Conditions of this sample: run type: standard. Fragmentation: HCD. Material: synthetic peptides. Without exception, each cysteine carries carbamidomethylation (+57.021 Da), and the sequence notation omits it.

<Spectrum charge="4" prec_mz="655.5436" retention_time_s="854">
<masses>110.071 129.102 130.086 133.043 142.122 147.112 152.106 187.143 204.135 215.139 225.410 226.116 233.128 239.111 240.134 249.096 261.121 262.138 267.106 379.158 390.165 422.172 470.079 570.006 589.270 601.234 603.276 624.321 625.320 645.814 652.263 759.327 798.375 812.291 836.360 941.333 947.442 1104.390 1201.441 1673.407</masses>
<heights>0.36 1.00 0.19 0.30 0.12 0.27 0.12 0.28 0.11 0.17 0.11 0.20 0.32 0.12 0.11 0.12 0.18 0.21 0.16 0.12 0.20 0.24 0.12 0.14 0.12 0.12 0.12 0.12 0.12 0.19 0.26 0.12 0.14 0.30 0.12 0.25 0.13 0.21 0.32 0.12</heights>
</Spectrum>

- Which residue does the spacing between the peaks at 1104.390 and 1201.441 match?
  A residue mass of 97.053, that of proline (P), matches the observed gap of 97.051.

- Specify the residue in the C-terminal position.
  Lysine [K].

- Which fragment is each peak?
  147.112 = y1; 262.138 = y2; 422.172 = y3; 652.263 = y5; 812.291 = y6; 941.333 = y7; 1104.390 = y8; 1201.441 = y9; 601.234 = y9++; 759.327 = y18+++; 215.139 = b2; 645.814 = b11++; 129.102 = y1-H2O; 130.086 = y1-NH3; 267.106 = y4-H2O++; 187.143 = a2; 233.128 = internal-PY-CO; 261.121 = internal-PY; 390.165 = internal-PYE; 110.071 = imm H; 133.043 = imm C(cam)

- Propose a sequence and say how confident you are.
  * LTEHQRTHTGEKPYECTECDK (confidence 0.99)

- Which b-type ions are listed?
  b2 and b11.

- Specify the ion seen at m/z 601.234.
  Ion: y9++. m/z: 601.234. Corresponds to the last 9 residues (PYECTECDK), charge 2+.